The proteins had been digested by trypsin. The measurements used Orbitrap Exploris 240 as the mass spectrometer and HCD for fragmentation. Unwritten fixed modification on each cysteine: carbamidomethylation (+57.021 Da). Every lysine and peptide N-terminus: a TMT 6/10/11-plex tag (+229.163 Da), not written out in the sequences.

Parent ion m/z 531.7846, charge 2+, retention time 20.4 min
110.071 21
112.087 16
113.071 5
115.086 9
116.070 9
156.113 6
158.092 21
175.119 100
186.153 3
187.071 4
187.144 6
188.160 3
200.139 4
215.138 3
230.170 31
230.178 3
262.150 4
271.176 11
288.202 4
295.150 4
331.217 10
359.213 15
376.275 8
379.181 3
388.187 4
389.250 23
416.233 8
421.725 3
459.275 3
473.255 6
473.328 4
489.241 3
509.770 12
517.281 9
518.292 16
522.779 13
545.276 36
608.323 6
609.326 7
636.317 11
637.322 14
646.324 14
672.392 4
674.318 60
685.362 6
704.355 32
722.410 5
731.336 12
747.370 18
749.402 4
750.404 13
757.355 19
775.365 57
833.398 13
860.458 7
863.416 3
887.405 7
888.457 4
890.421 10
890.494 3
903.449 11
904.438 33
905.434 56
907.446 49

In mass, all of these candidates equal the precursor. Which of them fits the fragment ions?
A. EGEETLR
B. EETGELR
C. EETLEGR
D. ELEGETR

Answer: A, EGEETLR. Totals of matched b and y ions: 11 for A, 7 for B, 4 for C and 4 for D.

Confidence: 0.99
Ions assigned:
112.09,immonium R-NH3
158.09,y1-NH3
175.12,y1
187.07,internal GE
187.14,internal TL-CO
215.14,internal TL
230.17,whole tag
271.18,y2-NH3
288.20,y2
331.22,a1
359.21,b1
389.25,y3
416.23,b2
517.28,a3
518.29,y4
522.78,precursor-H2O++
545.28,b3
646.32,a4
674.32,b4
704.36,y6
747.37,a5
757.36,b5-H2O
775.37,b5
860.46,a6
888.46,b6